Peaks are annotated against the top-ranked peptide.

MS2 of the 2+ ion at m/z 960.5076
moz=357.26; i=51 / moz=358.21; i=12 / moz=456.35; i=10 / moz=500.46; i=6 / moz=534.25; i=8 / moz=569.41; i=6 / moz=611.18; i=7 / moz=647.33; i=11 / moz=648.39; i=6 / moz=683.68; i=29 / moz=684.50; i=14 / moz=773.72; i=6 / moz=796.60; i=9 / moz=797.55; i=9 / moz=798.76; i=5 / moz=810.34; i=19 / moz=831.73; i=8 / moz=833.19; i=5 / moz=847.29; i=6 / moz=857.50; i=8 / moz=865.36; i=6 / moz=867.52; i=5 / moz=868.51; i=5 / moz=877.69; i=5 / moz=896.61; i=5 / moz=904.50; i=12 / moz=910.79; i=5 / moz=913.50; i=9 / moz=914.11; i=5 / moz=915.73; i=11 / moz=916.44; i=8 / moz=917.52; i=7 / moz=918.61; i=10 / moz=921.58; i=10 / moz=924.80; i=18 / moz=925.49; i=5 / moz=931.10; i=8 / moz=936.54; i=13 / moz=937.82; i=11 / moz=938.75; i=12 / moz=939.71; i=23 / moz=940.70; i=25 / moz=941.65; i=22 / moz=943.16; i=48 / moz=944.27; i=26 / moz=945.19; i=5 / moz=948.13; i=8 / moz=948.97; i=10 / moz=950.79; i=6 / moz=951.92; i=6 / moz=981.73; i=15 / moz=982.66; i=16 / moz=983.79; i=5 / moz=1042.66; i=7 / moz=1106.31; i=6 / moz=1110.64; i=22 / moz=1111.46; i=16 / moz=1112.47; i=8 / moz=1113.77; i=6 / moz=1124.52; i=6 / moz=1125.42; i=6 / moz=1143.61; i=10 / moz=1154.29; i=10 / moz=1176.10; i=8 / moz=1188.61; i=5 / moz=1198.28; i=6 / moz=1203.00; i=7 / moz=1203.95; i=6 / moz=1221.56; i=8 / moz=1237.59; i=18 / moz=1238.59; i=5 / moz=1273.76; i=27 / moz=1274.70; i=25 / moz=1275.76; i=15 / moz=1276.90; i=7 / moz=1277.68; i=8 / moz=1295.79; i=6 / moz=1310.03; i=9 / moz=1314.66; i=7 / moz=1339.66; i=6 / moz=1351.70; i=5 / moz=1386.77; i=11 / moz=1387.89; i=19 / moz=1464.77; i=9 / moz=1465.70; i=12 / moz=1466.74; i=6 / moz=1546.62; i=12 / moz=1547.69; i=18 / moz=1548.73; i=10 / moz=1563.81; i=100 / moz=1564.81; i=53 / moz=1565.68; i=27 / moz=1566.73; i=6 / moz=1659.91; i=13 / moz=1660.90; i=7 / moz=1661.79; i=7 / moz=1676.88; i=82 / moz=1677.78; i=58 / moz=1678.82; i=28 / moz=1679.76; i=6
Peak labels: 357.26 = y3; 358.21 = y3 iso1; 456.35 = y4; 534.25 = b5; 569.41 = y5; 647.33 = b6; 648.39 = b6 iso1; 796.60 = y7; 810.34 = b7; 867.52 = y8; 981.73 = y9; 1110.64 = y10; 1111.46 = y10 iso1; 1124.52 = b10; 1237.59 = b11; 1238.59 = b11 iso1; 1273.76 = y11; 1274.70 = y11 iso1; 1351.70 = b12; 1386.77 = y12; 1464.77 = b13; 1563.81 = b14; 1564.81 = b14 iso1; 1659.91 = b15-NH3; 1660.90 = b15-NH3 iso1; 1676.88 = b15; 1677.78 = b15 iso1
Top hit: FGEEALYENALNLVLPK
Chance of being right: 99%
Modified residues: none; Error: -1.8 ppm; Protein's organism: Streptococcus agalactiae; Observed mass: 1919.001 Da; Residues the ladder does not order: F1-A5, P16-K17

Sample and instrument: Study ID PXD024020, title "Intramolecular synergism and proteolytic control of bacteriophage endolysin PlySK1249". The study's record names Streptococcus agalactiae FSL S3-026 and Streptococcus dysgalactiae subsp. equisimilis SK1249. Proteins were subjected to digestion with trypsin. Expect fragment mass errors of up to 0.5 m/z.